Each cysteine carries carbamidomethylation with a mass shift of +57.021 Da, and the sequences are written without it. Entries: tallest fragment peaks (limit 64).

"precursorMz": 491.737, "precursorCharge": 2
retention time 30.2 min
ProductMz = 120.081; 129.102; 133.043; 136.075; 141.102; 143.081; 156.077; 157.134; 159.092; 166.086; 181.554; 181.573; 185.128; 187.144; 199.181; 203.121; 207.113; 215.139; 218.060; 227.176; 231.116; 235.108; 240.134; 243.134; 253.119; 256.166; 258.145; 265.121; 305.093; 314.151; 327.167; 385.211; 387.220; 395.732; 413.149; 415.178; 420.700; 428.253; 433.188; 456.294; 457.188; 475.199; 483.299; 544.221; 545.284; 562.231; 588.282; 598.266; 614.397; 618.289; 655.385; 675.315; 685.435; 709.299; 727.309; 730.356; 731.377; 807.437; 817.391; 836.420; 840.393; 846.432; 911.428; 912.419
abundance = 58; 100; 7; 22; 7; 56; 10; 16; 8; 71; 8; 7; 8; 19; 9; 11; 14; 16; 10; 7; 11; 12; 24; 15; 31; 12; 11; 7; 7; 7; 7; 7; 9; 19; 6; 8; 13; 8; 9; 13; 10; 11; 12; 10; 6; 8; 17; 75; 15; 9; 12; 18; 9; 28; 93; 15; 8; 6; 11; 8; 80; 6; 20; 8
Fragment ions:
mz,ion
120.081,immonium F
133.043,immonium C(cam)
143.081,b2
157.134,internal AL-CO
166.086,y1
185.128,internal AL
215.139,internal LE-CO
218.060,internal GC
235.108,y2-H2O
240.134,internal EK-H2O
243.134,internal LE
253.119,y2
256.166,b3
258.145,internal EK
305.093,internal GCS
385.211,b4
413.149,y3
420.700,y7++
428.253,internal LEKG
433.188,internal KGCS
475.199,internal EKGC
598.266,y5
709.299,y6-H2O
727.309,y6
730.356,b7
817.391,b8
840.393,y7
911.428,y8
Suggested sequence: AALEKGCSF
Estimated probability: 0.99
Elemental formula: C42H67N11O14S
Share of listed intensity explained: 61%
Cleavages seen: 7 of 8
Source protein: Prosaposin (PSAP, P07602)
Location: 434-442
Organism: Homo sapiens
Residues whose order the peaks leave open: K5-G6

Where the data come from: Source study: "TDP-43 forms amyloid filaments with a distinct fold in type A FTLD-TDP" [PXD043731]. Sampled organism(s): Homo sapiens. Enzyme: chymotrypsin. Mass spectrometer: Orbitrap Eclipse. Fragmentation method: HCD.